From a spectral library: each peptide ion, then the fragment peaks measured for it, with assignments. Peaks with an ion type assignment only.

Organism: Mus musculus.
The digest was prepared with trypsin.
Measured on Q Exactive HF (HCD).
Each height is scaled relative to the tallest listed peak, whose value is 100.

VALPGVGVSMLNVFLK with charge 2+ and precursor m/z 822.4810
120.08 | 47 immonium F
129.10 | 56 y1-H2O
130.09 | 25 y1-NH3
143.12 | 49 a2
147.11 | 34 y1
171.11 | 100 b2
254.15 | 78 int. PGV
260.20 | 31 y2
268.17 | 21 int. LPG
284.20 | 19 b3
311.17 | 58 int. PGVG
367.23 | 10 int. LPGV
407.27 | 39 y3
410.24 | 39 int. PGVGV
438.27 | 14 b5
506.33 | 11 y4
620.38 | 22 y5
680.89 | 55 y13^2
733.46 | 16 y6
737.43 | 9 y14^2
864.50 | 16 y7
951.53 | 75 y8
1050.61 | 15 y9
1107.62 | 67 y10
1206.69 | 11 y11
1263.71 | 16 y12
1264.72 | 16 y12 13C
1360.77 | 34 y13
Posterior probability: 0.99

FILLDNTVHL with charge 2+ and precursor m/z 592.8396
120.08 | 94 immonium F
173.13 | 14 int. TV-CO
183.11 | 13 int. TV-H2O
199.18 | 23 int. IL-CO
201.12 | 36 int. TV
227.18 | 10 int. IL
229.12 | 12 int. LD
233.17 | 100 a2
251.15 | 9 y2-H2O
261.16 | 37 b2
269.16 | 56 y2
368.23 | 5 y3
374.25 | 5 b3
583.32 | 4 y5
680.34 | 5 y6-H2O
698.35 | 10 y6
793.42 | 6 y7-H2O
811.43 | 11 y7
924.51 | 15 y8
Posterior probability: 0.99

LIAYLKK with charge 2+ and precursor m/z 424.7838
129.10 | 100 y1-H2O
130.09 | 26 y1-NH3
136.08 | 43 immonium Y
147.11 | 29 y1
199.18 | 66 a2
227.18 | 9 b2
275.21 | 19 y2
348.19 | 10 int. IAY
388.29 | 8 y3
551.36 | 6 y4
622.39 | 32 y5
735.47 | 7 y6
Posterior probability: 0.99

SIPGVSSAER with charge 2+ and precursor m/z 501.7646
127.09 | 16 int. PG-CO
129.10 | 33 int. GV-CO
155.08 | 64 int. PG
157.10 | 7 int. GV
173.13 | 100 a2
175.12 | 38 y1
201.12 | 17 b2
254.15 | 15 int. PGV
304.16 | 42 y2
401.71 | 68 y8^2
462.23 | 18 y4
549.26 | 59 y5
648.33 | 30 y6
705.35 | 79 y7
802.41 | 41 y8
Posterior probability: 0.99